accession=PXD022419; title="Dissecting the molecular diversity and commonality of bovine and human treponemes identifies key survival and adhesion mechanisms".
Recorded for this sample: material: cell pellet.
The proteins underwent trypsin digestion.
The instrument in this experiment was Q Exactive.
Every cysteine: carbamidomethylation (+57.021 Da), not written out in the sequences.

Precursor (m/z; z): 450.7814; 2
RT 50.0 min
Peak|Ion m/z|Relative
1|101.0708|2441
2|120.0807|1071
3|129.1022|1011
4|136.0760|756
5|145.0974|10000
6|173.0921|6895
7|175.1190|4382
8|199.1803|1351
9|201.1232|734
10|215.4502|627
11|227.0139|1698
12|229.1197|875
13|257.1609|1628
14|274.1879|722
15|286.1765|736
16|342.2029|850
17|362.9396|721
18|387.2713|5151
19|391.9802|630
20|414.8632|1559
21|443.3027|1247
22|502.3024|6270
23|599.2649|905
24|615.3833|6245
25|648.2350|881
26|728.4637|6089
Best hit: TALIDIVR - 99%
PTMs: none
Elemental formula: C40H73N11O12
Monoisotopic mass: 899.5440 Da
Error: +4.7 ppm
Bonds covered: 6 of 7
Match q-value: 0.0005
Protein: Flavodoxin-like domain-containing protein (HMPREF9195_01454, A0AA87NLP7)
Location: 46-53
Precursor neutral mass: 899.548 Da
Residues whose order the peaks leave open: T1-A2
Fragment ions: 145.0974 (a2) | 173.0921 (b2) | 175.1190 (y1) | 201.1232 (int(ID-CO)) | 229.1197 (int(ID)) | 257.1609 (y2-NH3) | 274.1879 (y2) | 286.1765 (b3) | 342.2029 (int(LID)) | 387.2713 (y3) | 502.3024 (y4) | 615.3833 (y5) | 728.4637 (y6)